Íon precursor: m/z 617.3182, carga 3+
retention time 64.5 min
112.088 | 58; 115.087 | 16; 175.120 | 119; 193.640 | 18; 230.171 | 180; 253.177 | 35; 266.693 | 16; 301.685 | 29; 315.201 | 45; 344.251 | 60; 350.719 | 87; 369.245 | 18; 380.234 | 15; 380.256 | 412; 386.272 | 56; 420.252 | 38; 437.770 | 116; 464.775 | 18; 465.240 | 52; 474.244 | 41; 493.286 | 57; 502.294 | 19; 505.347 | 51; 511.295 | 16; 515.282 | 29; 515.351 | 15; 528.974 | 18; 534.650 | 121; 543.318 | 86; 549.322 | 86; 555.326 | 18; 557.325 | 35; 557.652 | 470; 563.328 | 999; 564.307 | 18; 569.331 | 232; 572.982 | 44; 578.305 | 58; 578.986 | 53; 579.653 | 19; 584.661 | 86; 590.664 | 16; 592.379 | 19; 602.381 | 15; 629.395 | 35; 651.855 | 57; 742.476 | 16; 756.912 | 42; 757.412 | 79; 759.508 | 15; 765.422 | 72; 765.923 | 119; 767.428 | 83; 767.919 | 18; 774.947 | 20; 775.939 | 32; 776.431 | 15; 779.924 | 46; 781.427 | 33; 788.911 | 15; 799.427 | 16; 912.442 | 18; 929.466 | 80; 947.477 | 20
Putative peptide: (tmt)-RFS(ph)M(ox)EDLNK(tmt)R
Confidence in the match: 99%
Other possibilities: n/a
Modified residues: a TMT 6/10/11-plex tag on the N-terminus, phosphorylation on S3, oxidation on M4 and a TMT 6/10/11-plex tag on K9
Formula: C70[13C]8H131N20[15N]2O25PS
Error: +0.2 ppm
Matched intensity: 28%
Bonds covered: 6 of 9
Protein match: Cyclin-dependent kinase 18 (Cdk18, Q04899)
Protein's organism: Mus musculus
Peaks accounted for: y4^2 380.26, cleaved tag 230.17, y1 175.12, y5^2 437.77, p-H3PO4^3 584.66, Imm-R-NH3 112.09, y6-H2O^2 493.29, b1 386.27, a2 505.35, y3-NH3^2 315.20, y3-NH3 629.40, b3-H3PO4^2 301.69, y6^2 502.29, b1^2 193.64, y2^2 266.69, y4-NH3 742.48, y2-NH3 515.35, y4 759.51

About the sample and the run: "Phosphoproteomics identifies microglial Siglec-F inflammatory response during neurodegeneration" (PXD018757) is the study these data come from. Material from Mus musculus was analysed. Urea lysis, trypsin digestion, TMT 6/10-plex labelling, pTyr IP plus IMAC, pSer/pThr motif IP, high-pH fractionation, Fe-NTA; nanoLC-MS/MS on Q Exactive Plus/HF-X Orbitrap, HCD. Sample details: method: TMT labelled, phosphopeptide enrichment, LC-MS/MS. The proteins had been digested by trypsin. MS2 fragmentation method: HCD.